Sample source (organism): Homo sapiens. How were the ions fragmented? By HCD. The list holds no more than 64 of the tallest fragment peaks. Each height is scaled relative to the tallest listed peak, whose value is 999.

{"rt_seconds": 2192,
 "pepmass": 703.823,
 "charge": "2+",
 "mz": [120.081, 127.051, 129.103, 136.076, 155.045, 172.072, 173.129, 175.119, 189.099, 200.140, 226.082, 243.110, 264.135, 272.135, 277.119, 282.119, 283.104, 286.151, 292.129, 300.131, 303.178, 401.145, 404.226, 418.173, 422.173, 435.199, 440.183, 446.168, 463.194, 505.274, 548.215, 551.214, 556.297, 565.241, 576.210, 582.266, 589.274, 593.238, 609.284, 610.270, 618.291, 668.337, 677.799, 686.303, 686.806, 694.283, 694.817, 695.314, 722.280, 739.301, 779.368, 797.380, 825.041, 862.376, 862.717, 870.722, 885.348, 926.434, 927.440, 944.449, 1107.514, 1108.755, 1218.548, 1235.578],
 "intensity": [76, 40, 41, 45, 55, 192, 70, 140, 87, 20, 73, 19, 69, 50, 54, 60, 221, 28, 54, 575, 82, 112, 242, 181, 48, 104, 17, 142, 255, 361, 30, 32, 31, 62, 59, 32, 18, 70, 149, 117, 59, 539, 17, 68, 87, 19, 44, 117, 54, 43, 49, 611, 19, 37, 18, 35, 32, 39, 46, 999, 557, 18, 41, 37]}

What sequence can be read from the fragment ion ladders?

Given a precursor m/z of 703.823 and a charge of 2+, the neutral mass equals 1405.631 Da.

y ladder from the C-terminus, baseline water + proton = 19.018:
y1 175.119: +156.101 = R
y2 303.178: +128.059 = Q
y3 404.226: +101.048 = T
y4 505.274: +101.048 = T
y5 668.337: +163.063 = Y
y6 797.380: +129.043 = E
y7 944.449: +147.069 = F
y8 1107.514: +163.065 = Y
y9 1235.578: +128.064 = Q
The whole peptide (MH+) lies 171.06 above the last y ion, matching possibly G + N

For the b series, read from the N-terminus and start from a proton (1.007):
b2 172.072: +171.065 = possibly G + N
b3 300.131: +128.059 = Q
b4 463.194: +163.063 = Y
b6 739.301: +276.107 = possibly E + F

Partial sequence: [gap 171.065]QYFEYTTQR.

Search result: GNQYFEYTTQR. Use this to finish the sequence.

GN accounts for the 171.065 gap (calc. 171.064).
Its calculated mass is 1405.626 Da, and the precursor gives 1405.631.

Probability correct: 99%
Peaks accounted for: 175.119 is y1 +R, 303.178 is y2 +Q, 404.226 is y3 +T, 505.274 is y4 +T, 668.337 is y5 +Y, 797.380 is y6 +E, 944.449 is y7 +F, 1107.514 is y8 +Y, 1235.578 is y9 +Q, 618.291 is y9^2+, 172.072 is b2 +GN, 300.131 is b3 +Q, 463.194 is b4 +Y, 739.301 is b6 +FE, 286.151 is y2-17, 779.368 is y6-18, 926.434 is y7-18, 1218.548 is y9-17, 609.284 is y9-18^2+, 155.045 is b2-17, 282.119 is b3-18, 283.104 is b3-17, 446.168 is b4-17, 593.238 is b5-17, 722.280 is b6-17, 885.348 is b7-17, 272.135 is a3, 435.199 is a4, 694.817 is precursor-18^2+, 695.314 is precursor-17^2+, 243.110 is internal NQ, 264.135 is internal QY-28, 277.119 is internal FE, 292.129 is internal QY, 422.173 is internal YFE-18, 440.183 is internal YFE, 120.081 is immonium F, 136.076 is immonium Y, 927.440 is y7-18 M+1